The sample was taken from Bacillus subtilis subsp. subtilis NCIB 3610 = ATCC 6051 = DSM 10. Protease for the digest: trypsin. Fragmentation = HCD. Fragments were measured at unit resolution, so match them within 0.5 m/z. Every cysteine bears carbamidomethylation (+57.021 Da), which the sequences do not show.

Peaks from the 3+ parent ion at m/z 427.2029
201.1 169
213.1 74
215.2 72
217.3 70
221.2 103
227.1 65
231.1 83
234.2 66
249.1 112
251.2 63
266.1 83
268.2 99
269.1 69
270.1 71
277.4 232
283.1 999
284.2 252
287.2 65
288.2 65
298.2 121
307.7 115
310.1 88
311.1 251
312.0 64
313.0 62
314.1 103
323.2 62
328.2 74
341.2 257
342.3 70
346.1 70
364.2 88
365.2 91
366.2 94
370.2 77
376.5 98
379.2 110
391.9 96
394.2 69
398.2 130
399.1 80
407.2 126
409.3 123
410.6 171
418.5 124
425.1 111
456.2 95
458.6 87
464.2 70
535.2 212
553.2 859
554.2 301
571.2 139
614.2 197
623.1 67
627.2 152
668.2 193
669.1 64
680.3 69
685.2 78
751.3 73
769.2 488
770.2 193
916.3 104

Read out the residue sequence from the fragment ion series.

The uncharged mass of the precursor at m/z 427.2029 (3+) is 1278.587 Da.

y-ion series, C-terminus onward, starting at 19.018 (water plus a proton):
y2 284.2: +265.2 = a gap (could be H + K/Q, in either order)
y3 341.2: +57.0 = G
y4 456.2: +115.0 = D
y5 553.2: +97.0 = P
y6 668.2: +115.0 = D
y7 769.2: +101.0 = T
y8 916.3: +147.1 = F
Remainder from the last y ion to MH+: 363.3 = a stretch that the mass alone does not identify

b ions read from the N-terminal end; the starting point is a proton (1.007):
b2 201.1: +200.1 = a gap (could be A + E, or L/I + S, or T + V, in either order)
b3 364.2: +163.1 = Y

Together the steps give [gap 200.1]YFTDPDG[gap 265.2], with each open stretch written as its mass.

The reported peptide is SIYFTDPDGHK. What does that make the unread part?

SI weighs 200.116, for the gap of 200.1.
HK weighs 265.154, for the gap of 265.2.
Calculated mass 1278.588 Da; observed 1278.587 Da.

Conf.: very high
Ions assigned:
  201.1 b2
  266.1 y2-H2O
  277.4 y5^2
  284.2 y2
  323.2 y3-H2O
  341.2 y3
  346.1 b3-H2O
  364.2 b3
  456.2 y4
  458.6 y8^2
  535.2 y5-H2O
  553.2 y5
  554.2 y5 M+1
  668.2 y6
  669.1 y6 M+1
  751.3 y7-H2O
  769.2 y7
  770.2 y7 M+1
  916.3 y8